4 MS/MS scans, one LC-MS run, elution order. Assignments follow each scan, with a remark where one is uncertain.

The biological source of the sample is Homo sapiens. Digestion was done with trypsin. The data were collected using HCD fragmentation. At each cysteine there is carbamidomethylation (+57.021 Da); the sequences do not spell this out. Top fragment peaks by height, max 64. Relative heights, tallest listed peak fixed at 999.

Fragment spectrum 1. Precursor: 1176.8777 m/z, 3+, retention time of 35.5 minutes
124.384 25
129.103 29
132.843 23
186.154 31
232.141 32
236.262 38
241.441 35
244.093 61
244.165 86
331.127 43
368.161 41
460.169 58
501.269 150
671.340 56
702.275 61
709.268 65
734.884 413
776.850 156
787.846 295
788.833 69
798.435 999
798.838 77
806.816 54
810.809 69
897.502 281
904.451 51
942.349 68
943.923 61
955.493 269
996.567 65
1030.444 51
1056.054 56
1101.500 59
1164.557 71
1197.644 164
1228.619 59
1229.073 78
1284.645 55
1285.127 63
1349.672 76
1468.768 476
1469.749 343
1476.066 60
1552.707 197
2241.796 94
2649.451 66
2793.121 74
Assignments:
244.17 y2
501.27 y4
798.44 y7
897.50 y8
996.57 y9
1197.64 y12
1468.77 y15
734.88 y15^2
1056.05 y20^2
1285.13 y24^2
331.13 b3
460.17 b4
702.28 b6
1030.44 b17^2
129.10 y1-H2O
942.35 b8-NH3
244.09 int(EN)
Candidate: SENENQEQIEESKEQQEPSSGGSVVPTVQEPK with an M+1 precursor - 40%; else SENENQEQIEESKEQ(+0.98)QEPSSGGSVVPTVQEPK - 20%; else SENENQEQIEESKEQQ(+0.98)EPSSGGSVVPTVQEPK - 15%; else SENENQEQ(+0.98)IEESKEQQEPSSGGSVVPTVQEPK - 10%

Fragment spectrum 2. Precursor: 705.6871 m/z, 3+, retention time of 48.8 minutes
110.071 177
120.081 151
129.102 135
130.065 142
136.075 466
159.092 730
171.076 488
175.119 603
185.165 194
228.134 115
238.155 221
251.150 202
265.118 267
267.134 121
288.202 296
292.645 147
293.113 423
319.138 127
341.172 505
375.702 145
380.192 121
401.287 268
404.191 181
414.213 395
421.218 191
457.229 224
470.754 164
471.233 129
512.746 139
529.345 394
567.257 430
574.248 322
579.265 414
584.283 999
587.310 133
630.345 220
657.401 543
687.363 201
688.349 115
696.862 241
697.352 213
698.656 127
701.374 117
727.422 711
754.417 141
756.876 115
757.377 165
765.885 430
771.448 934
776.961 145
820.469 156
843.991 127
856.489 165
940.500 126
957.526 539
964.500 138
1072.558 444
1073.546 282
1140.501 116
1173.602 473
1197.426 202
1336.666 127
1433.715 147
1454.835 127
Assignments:
175.12 y1
288.20 y2
401.29 y3
529.35 y4
657.40 y5
771.45 y6
957.53 y7
1072.56 y8
1173.60 y9
587.31 y9^2
1336.67 y10
1433.72 y11
765.89 y12^2
754.42 y6-NH3
940.50 y7-NH3
470.75 y7-NH3^2
756.88 y12-H2O^2
757.38 y12-NH3^2
267.13 b2-H2O
404.19 b3-H2O
567.26 b4-H2O
1140.50 b9-H2O
251.15 int(IH)
265.12 int(YT)
414.21 int(IHY)
574.25 int(PPYTD)
110.07 imm. H
136.08 imm. Y
159.09 imm. W
Candidate: (+42.01)-EIHYPPYTDWNQQLLR - 90%
PTMs: acetylation on the N-terminus

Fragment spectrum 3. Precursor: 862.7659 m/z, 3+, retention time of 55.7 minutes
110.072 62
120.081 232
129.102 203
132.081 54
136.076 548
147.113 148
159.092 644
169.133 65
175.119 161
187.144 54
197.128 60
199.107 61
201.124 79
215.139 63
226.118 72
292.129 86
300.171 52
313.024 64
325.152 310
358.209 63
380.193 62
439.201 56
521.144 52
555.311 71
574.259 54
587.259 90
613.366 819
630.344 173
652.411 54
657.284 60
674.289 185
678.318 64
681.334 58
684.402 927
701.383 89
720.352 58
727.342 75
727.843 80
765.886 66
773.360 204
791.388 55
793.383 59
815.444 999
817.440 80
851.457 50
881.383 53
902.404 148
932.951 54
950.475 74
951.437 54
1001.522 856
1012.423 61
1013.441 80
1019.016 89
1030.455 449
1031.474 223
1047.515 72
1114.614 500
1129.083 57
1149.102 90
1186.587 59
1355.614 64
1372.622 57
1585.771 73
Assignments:
175.12 y1
613.37 y5
684.40 y6
815.44 y7
1001.52 y8
1114.61 y9
674.29 b6
773.36 b7
902.40 b8
1030.46 b9
1372.62 b13
1013.44 b9-NH3
199.11 int(PT)
226.12 int(QP)
300.17 int(LW)
555.31 int(PTGSVL)
159.09 imm. W
Candidate: WSGSQQVEQPTGSVLWMAPEVIR with an M+1 precursor - 90%
PTMs: none

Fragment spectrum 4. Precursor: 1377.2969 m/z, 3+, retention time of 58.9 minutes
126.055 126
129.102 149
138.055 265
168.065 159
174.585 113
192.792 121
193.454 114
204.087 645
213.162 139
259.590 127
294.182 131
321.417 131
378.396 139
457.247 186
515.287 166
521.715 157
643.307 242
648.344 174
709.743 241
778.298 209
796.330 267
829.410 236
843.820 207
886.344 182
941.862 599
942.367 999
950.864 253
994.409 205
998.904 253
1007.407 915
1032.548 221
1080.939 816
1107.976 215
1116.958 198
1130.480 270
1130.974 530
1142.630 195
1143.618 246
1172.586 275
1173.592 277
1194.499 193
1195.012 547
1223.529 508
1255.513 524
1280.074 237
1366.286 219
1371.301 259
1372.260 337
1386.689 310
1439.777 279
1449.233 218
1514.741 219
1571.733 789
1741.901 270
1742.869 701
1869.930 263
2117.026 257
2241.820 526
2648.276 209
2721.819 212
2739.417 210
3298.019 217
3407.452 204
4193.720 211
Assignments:
294.18 y2
457.25 y3
643.31 y5
829.41 y7
1172.59 y10
1514.74 y13
1571.73 y14
1869.93 y17
796.33 b7
1255.51 b11
950.86 b17^2
1007.41 b18^2
1080.94 b19^2
1130.48 b20^2
1194.50 b21^2
129.10 y1-H2O
994.41 b9-H2O
941.86 b17-H2O^2
942.37 b17-NH3^2
998.90 b18-NH3^2
1371.30 precursor-NH3^3
1130.97 b20^2 iso1
1173.59 y10 iso1
Candidate: DQGSRHDSEQDNSDNNTIFVQGLGENVTIESVADYFK with an M+1 precursor - 80%; else DQGSRHDSEQDNSDNNTIFVQGLGEN(+0.98)VTIESVADYFK - 5%